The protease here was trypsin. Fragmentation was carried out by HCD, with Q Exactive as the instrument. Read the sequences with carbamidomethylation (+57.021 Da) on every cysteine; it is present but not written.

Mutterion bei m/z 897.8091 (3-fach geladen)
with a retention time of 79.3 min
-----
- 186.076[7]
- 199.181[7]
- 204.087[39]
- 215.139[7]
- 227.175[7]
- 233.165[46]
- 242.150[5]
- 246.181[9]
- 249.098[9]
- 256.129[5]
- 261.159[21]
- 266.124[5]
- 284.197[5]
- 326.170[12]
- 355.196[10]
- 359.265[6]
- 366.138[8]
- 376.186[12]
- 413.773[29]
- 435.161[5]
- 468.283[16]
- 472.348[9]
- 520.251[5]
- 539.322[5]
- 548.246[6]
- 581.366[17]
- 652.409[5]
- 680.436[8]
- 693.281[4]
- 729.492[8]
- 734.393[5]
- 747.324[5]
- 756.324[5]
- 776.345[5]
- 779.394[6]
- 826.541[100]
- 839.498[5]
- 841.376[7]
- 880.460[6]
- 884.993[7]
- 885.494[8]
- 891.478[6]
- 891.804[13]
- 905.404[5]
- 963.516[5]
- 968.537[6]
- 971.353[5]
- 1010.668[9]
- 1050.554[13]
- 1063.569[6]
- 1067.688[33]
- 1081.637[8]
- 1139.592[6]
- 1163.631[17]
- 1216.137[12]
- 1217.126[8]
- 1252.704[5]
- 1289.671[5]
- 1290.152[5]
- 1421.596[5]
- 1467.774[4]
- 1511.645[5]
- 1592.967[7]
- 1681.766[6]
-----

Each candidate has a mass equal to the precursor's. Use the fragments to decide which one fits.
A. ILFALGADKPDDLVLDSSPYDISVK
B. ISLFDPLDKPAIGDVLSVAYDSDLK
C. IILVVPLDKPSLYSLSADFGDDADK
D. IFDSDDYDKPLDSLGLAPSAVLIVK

D, peptide IFDSDDYDKPLDSLGLAPSAVLIVK.

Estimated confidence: 99%
Peak labels:
199.181,internal LI-28
227.175,internal LI
233.165,a2
242.150,internal GLA
246.181,y2
256.129,internal APS
261.159,b2
284.197,internal LGL
326.170,internal PLD
355.196,internal PSAV
359.265,y3
376.186,b3
413.773,y8^2
468.283,internal PSAVL
472.348,y4
581.366,internal PSAVLI
693.281,b6
729.492,y7
747.324,b13-18^2
756.324,b13^2
826.541,y8
841.376,b15^2
891.804,precursor-18^3
971.353,b8
1010.668,y10
1067.688,y11
1216.137,y23^2
1289.671,y24^2
1511.645,b13
1592.967,y16
1681.766,b15
Further peaks fit a co-eluting peptide: LAYNGILSALGEDAFLK, 2+, precursor 897.98. Ions: y7 779.394, y9 963.516, y10 1050.554, y11 1163.631